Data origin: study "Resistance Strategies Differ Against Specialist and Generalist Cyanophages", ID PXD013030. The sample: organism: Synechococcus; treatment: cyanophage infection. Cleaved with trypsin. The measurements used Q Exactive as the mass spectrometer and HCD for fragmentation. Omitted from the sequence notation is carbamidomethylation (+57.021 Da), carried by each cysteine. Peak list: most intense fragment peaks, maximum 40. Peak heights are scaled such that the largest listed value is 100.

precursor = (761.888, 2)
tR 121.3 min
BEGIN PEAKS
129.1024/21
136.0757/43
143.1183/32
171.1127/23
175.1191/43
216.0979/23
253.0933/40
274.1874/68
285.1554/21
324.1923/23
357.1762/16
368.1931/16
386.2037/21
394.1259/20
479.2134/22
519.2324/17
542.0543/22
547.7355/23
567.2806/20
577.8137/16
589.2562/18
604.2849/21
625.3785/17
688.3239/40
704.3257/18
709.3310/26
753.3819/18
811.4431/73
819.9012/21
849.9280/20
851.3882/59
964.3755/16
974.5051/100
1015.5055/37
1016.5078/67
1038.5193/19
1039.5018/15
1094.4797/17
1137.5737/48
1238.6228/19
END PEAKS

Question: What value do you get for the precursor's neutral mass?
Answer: 1521.761 Da, the result of (m/z minus 1.00728) times 2.

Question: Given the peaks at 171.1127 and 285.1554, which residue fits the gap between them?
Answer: The two peaks differ by 114.0427; this matches asparagine (N), residue mass 114.0429.

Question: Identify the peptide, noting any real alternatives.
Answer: GLNTYYGESHILR, probability 99%

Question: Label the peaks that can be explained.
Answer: 136.0757 is imm. Y, 143.1183 is a2, 171.1127 is b2, 175.1191 is y1, 285.1554 is b3, 368.1931 is b4-H2O, 386.2037 is b4, 625.3785 is y5, 811.4431 is y7, 974.5051 is y8, 1137.5737 is y9, 1238.6228 is y10